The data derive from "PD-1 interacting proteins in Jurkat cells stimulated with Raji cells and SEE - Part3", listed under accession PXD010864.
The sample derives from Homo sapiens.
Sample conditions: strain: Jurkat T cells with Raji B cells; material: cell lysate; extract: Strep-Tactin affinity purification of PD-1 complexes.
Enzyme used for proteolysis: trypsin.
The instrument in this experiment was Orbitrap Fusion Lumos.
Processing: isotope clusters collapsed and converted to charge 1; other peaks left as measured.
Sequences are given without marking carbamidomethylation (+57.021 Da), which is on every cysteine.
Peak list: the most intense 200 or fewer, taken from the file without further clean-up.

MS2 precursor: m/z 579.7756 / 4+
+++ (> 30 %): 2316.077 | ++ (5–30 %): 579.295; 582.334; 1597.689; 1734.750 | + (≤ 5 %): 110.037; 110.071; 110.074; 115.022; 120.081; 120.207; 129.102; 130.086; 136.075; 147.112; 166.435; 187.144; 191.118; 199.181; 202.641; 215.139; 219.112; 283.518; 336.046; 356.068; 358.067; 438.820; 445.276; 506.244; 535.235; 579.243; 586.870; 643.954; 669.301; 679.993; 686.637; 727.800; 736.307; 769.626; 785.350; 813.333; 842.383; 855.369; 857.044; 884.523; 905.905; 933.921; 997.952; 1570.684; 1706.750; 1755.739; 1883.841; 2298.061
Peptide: FATLAELVQYYMEHHGQLK plus a calcium ion in place of two protons (+37.947 Da), site not determined (confidence 40%)
Precursor neutral mass: 2315.073 Da
Ion assignments: 2316.077 parent | 1597.689 b13 | 582.334 y5 | 1734.750 b14 | 1706.750 a14 | 1883.841 y15 | 120.081 imm(F) | 445.276 y4 | 110.071 imm(H) | 1570.684 y12 | 191.118 a2 | 736.307 y11²⁺ | 842.383 y13²⁺ | 147.112 y1 | 219.112 b2 | 129.102 y1-H2O | 130.086 y1-NH3 | 727.800 y11-NH3²⁺ | 136.075 imm(Y)